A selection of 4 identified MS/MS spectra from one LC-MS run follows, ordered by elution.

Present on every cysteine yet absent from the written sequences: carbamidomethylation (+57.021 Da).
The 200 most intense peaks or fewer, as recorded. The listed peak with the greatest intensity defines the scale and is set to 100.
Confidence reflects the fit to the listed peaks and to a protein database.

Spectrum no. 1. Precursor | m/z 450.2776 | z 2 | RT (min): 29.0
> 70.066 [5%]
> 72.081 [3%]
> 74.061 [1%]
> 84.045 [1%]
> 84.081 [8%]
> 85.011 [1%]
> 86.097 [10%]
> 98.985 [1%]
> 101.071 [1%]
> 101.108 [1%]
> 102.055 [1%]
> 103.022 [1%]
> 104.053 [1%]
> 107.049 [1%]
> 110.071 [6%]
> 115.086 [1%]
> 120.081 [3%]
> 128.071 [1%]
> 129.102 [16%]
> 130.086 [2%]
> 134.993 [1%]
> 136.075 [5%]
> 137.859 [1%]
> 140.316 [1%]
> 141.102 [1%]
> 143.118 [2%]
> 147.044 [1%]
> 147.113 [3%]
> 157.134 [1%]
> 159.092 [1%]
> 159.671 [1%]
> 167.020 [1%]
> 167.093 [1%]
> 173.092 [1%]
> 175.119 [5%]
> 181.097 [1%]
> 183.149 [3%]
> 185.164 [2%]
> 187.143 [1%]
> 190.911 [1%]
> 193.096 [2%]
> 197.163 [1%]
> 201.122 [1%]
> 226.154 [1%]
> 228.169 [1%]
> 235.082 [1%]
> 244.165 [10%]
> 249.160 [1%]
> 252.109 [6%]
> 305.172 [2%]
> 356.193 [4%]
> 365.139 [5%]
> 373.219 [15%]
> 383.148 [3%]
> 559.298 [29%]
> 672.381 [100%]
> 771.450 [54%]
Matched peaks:
imm. P: 70.066
imm. V: 72.081
imm. T: 74.061
imm. K-NH3: 84.081
imm. L/I: 86.097
a1: 101.108
imm. W: 159.092
y1: 175.119
b2: 228.169
y3-NH3: 356.193
y3: 373.219
y4: 559.298
y5: 672.381
y6: 771.450
Proposed peptide: KVIWPTR
Reliability: almost certain, 99%
Modifications: none; Chemical formula: C43H70N12O9; Monoisotopic mass: 898.5389 Da; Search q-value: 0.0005; Neutral mass: 898.541 Da; Residues whose order the peaks leave open: P5-T6

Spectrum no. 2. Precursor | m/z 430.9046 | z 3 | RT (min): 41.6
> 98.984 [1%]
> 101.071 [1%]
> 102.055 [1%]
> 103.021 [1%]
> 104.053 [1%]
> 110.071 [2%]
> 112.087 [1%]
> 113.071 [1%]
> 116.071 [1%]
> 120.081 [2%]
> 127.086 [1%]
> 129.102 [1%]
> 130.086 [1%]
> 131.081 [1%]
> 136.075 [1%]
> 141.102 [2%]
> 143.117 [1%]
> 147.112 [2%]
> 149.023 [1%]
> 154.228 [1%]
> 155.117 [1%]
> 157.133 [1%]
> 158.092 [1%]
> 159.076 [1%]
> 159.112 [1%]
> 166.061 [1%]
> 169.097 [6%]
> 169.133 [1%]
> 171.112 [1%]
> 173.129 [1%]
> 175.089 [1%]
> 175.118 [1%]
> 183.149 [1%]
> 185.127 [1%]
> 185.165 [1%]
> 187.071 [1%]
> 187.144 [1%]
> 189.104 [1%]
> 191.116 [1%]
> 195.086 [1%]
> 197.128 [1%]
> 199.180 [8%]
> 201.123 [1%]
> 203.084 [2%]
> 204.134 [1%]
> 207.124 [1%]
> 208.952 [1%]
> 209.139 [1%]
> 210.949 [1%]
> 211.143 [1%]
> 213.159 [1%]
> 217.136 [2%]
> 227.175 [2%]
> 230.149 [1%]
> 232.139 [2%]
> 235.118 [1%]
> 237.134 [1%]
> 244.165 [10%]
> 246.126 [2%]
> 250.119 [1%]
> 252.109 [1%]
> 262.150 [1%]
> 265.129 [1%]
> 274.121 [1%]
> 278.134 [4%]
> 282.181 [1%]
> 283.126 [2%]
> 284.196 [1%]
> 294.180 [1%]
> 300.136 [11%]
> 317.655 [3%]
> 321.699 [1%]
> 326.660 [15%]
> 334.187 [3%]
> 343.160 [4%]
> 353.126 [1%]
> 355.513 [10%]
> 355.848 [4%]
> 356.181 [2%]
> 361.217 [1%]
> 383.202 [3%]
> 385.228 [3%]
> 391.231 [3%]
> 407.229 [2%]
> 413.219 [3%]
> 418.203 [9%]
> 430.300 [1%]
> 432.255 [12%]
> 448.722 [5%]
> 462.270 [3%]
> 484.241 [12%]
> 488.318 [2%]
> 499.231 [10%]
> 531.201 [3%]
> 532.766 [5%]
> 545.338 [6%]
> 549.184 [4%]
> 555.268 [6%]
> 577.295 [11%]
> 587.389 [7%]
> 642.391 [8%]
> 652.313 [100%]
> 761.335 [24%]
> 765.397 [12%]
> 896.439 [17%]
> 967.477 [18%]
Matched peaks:
imm. E: 102.055
imm. M: 104.053
imm. H: 110.071
imm. R-NH3: 112.087
internal-PA-CO: 141.102
y1-NH3: 158.092
internal-GE-CO: 159.076
internal-PA: 169.097
internal-AM-CO: 175.089
y1: 175.118
internal-LP-CO: 183.149
internal-GE: 187.071
internal-HG: 195.086
a2: 199.180
internal-AM: 203.084
internal-PH-CO: 207.124
internal-LP: 211.143
b2: 227.175
y2: 232.139
internal-PH: 235.118
y5^2+: 278.134
internal-LPA: 282.181
internal-PAM: 300.136
y6-H2O^2+: 317.655
y6^2+: 326.660
y10^3+: 355.513
y10^3+ 13C: 355.848
y10^3+ 13C2: 356.181
y7^2+: 383.202
internal-LPAM: 413.219
y4: 418.203
y8^2+: 448.722
y9^2+: 484.241
y10^2+: 532.766
y6: 652.313
y7: 765.397
y8: 896.439
y9: 967.477
Proposed peptide: LLPAMLPHGEGR
Reliability: almost certain, 99%
Modifications: none; Chemical formula: C57H95N17O15S; Monoisotopic mass: 1289.6914 Da; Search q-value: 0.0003; Neutral mass: 1289.692 Da; Residues whose order the peaks leave open: G9-E10

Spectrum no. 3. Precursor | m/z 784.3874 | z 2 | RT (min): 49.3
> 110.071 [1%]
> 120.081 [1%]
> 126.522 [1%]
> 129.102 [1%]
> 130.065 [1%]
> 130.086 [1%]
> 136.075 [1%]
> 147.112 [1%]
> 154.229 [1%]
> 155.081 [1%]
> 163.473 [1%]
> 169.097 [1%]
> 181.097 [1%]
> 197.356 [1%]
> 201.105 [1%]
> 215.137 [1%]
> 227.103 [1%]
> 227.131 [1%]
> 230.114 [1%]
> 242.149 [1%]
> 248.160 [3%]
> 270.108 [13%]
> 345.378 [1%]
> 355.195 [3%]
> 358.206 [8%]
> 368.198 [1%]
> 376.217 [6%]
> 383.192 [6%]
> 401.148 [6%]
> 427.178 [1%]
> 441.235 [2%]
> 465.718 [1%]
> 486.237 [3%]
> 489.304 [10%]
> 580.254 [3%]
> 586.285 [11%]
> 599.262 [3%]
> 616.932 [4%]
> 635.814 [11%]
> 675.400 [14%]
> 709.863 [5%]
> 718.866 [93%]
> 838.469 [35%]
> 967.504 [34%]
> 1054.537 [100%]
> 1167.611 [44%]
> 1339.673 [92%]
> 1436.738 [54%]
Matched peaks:
y1-H2O: 129.102
y1-NH3: 130.086
imm. Y: 136.075
y1: 147.112
internal-PG: 155.081
a2: 201.105
internal-QT: 230.114
internal-IQ: 242.149
y2: 248.160
internal-PGD: 270.108
y3-H2O: 358.206
y3: 376.217
internal-PGDL: 383.192
b4: 401.148
y4: 489.304
internal-PGDLSE: 599.262
y6: 675.400
y13-H2O^2+: 709.863
y13^2+: 718.866
y7: 838.469
y8: 967.504
y9: 1054.537
y10: 1167.611
y12: 1339.673
y13: 1436.738
Proposed peptide: MPGDLSEYSVIQTK
Reliability: almost certain, 99%
Modifications: none; Chemical formula: C68H110N16O24S; Monoisotopic mass: 1566.7600 Da; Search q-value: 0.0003; Neutral mass: 1566.760 Da; Residues whose order the peaks leave open: G3-D4, S9-V10

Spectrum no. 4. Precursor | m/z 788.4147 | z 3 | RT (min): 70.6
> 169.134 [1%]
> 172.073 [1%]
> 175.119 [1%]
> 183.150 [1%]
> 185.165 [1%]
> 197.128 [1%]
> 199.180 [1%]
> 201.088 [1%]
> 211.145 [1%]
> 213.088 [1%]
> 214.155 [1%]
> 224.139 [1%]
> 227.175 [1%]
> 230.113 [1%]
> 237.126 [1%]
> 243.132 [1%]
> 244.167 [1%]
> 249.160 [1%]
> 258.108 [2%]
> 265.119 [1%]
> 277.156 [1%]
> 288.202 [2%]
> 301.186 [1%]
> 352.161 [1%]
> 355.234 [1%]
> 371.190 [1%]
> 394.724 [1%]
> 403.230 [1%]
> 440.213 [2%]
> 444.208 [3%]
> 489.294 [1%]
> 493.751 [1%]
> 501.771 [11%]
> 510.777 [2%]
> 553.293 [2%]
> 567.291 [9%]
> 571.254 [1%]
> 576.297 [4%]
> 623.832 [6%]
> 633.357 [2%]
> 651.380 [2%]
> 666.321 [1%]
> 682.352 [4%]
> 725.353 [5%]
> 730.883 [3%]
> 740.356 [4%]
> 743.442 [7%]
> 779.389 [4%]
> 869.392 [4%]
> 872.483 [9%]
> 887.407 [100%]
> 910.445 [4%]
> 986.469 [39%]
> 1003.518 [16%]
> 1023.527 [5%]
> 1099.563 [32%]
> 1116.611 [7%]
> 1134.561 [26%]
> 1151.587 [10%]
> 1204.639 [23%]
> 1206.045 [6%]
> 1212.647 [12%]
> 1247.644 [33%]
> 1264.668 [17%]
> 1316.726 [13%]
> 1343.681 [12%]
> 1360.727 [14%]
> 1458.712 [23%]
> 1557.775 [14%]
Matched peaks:
internal-VP-CO: 169.134
internal-PL-CO: 183.150
internal-VP: 197.128
internal-LI-CO: 199.180
internal-PL: 211.145
a2: 214.155
b2-H2O: 224.139
internal-LI: 227.175
internal-HVD: 352.161
b3: 355.234
b7-H2O^2+: 394.724
y7^2+: 444.208
b9-H2O^2+: 501.771
b9^2+: 510.777
b5-NH3: 553.293
b10-H2O^2+: 567.291
b10^2+: 576.297
b11-H2O^2+: 623.832
b6-H2O: 651.380
internal-PLRDEE: 740.356
y13^2+: 779.389
y7-H2O: 869.392
y7: 887.407
y8: 986.469
b9-NH3: 1003.518
y9: 1099.563
b10-NH3: 1134.561
b10: 1151.587
y10: 1212.647
b11-NH3: 1247.644
b11: 1264.668
y11: 1343.681
b12-NH3: 1360.727
y12: 1458.712
y13: 1557.775
Proposed peptide: QLINTVHVDMLIVPLRDEEE
Reliability: highly likely, 90%
Modifications: none; Chemical formula: C103H171N27O34S; Monoisotopic mass: 2362.2202 Da; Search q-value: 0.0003; Neutral mass: 2362.222 Da; Residues whose order the peaks leave open: Q1-I3, N4-H7, P14-E20

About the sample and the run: The digestion used trypsin. Acquisition was done on Q Exactive.